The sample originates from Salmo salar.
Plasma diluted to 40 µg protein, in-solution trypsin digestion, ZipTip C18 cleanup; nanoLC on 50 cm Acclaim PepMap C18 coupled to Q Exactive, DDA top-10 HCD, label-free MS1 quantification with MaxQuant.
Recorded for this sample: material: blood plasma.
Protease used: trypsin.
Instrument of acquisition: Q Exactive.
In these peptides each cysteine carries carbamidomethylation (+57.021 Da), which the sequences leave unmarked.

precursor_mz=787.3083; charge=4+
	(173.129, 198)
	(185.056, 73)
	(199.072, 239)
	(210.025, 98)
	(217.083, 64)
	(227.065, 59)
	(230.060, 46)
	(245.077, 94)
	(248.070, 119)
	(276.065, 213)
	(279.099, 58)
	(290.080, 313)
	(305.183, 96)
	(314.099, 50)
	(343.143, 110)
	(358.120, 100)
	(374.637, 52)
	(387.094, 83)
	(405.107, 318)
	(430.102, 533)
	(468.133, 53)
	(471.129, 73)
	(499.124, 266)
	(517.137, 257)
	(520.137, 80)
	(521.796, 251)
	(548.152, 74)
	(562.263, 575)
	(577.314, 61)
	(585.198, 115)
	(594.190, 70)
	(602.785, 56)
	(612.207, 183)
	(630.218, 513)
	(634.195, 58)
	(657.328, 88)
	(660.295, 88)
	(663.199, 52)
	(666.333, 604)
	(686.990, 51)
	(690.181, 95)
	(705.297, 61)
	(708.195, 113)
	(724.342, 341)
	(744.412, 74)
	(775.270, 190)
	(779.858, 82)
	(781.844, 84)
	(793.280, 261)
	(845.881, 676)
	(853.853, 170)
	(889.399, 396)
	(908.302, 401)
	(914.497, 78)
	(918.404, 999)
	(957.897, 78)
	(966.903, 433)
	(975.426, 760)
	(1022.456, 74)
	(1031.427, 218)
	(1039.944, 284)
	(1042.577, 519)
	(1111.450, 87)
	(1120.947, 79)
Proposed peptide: LSCN(-nh3)GDYDCEDGSDEDCEPVRKPCGTK [long shot]
Neutral mass: 3145.204 Da
Ions assigned: 305.183 (y(3)) | 562.263 (y(5)) | 1042.577 (y(9)) | 521.796 (y(9)++) | 666.333 (y(11)++) | 845.881 (y(14)++) | 889.399 (y(15)++) | 975.426 (y(17)++) | 1039.944 (y(18)++) | 630.218 (b(6)) | 793.280 (b(7)) | 908.302 (b(8)) | 577.314 (y(10)-H2O++) | 657.328 (y(11)-H2O++) | 779.858 (y(13)-NH3++) | 966.903 (y(17)-NH3++) | 1031.427 (y(18)-NH3++) | 1111.450 (y(19)-NH3++) | 343.143 (b(3)-H2O) | 612.207 (b(6)-H2O) | 775.270 (b(7)-H2O) | 173.129 (a(2)) | 217.083 (int ED-CO) | 227.065 (int ED-H2O) | 230.060 (int SC-H2O) | 245.077 (int ED) | 248.070 (int SC) | 276.065 (int DC) | 279.099 (int DY) | 290.080 (int CE) | 387.094 (int DCE-H2O) | 405.107 (int DCE) | 430.102 (int CN(-nh3)GD) | 520.137 (int DCED)